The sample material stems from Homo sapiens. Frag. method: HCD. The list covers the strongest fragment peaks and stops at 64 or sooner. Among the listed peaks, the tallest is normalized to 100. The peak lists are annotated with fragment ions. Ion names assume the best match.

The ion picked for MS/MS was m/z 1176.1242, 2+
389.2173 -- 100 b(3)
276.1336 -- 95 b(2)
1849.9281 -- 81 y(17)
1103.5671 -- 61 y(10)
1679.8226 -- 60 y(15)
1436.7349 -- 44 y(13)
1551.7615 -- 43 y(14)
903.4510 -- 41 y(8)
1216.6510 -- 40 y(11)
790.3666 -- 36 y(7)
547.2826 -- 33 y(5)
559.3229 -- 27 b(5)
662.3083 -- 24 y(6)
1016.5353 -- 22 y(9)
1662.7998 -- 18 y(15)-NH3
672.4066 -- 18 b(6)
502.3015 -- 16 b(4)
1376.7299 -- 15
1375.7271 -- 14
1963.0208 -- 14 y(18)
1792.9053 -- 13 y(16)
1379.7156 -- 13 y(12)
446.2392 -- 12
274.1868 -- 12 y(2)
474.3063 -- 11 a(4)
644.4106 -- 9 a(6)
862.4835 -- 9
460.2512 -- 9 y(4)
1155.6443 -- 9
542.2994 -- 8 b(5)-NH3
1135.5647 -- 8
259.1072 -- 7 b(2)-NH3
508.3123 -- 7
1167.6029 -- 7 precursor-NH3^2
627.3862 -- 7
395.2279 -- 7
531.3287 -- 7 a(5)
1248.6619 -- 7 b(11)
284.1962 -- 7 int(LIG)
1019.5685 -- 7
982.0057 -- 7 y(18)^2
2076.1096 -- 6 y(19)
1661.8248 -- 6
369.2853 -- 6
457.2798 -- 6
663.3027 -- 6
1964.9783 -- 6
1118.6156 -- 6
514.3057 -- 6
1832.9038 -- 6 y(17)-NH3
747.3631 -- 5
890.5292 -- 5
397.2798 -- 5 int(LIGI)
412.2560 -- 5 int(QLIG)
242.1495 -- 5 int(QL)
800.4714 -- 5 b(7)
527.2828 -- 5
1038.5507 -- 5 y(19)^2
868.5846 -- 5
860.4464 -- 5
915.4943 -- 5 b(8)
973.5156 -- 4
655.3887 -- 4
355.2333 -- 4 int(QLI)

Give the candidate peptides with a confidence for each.
FQLIGIQDGYLSLLQDSGEVR
Confidence: 90%

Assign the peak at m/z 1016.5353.
That's y(9) at m/z 1016.5353, in other words the last 9 residues (LLQDSGEVR), charge 1+.

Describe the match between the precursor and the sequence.
Compared with the calculated m/z (1176.1157), the error amounts to +7.2 ppm.

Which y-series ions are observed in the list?
y2, y4, y5, y6, y7, y8, y9, y10, y11, y12, y13, y14, y15, y16, y17, y18 and y19.

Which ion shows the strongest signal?
The peak at m/z 389.2173 is the ion b(3), which here means the first 3 residues (FQL), charge 1+.